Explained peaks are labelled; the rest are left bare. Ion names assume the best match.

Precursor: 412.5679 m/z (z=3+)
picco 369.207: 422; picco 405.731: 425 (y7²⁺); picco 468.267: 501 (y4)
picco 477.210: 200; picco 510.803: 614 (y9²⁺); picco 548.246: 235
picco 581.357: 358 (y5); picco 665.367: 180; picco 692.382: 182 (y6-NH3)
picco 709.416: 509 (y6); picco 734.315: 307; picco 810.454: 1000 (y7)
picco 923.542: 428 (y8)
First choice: TNPLTQIVHGR 99%
Molecular formula: C53H90N18O16
Calculated monoisotopic mass: 1234.6782 Da
Bond coverage: 6 of 10
Neutral mass: 1234.682 Da

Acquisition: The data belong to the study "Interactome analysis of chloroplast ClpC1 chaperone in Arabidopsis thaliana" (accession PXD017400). Material from Arabidopsis thaliana was analysed. Strep-Tactin XT affinity purification, SDS-PAGE, 6 gel slices per lane, in-gel trypsin digestion, nanoLC C18 100 min gradient, Q Exactive data-dependent MS/MS. The sample was digested using trypsin. MS/MS acquired on Q Exactive.